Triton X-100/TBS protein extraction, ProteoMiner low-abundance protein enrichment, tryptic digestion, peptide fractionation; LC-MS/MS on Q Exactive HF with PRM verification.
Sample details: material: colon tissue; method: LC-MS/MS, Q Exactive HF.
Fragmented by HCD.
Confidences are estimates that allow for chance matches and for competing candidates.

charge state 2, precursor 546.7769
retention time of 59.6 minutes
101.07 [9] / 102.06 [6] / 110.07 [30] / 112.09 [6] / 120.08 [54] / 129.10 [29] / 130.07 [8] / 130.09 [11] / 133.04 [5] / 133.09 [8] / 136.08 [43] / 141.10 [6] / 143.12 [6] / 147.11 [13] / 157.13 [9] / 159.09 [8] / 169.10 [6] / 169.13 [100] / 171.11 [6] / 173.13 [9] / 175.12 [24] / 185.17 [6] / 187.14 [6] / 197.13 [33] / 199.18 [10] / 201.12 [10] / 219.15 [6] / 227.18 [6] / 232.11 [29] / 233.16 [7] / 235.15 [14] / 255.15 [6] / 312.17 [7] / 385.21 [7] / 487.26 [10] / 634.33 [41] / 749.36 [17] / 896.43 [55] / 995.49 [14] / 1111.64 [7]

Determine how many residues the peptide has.
The peptide is 10 residues long.

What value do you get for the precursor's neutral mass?
The calculation (m/z − 1.00728) × 2 returns 1091.539 Da.

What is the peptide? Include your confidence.
PVFDFGTGPR
Est. probability: 0.99

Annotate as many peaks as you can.
169.13: a2, 896.43: y8, 120.08: F immonium, 634.33: y6, 197.13: b2, 175.12: y1, 749.36: y7, 995.49: y9, 487.26: y5, 312.17: y3-NH3, 255.15: y2-NH3, 112.09: R-NH3 immonium

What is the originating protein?
Eukaryotic translation initiation factor 2A (EIF2A, Q9BY44), residues 308 to 317.

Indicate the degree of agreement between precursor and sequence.
Theoretical m/z = 546.7773, thus error = -0.7 ppm.

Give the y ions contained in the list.
y1, y5, y6, y7, y8 and y9.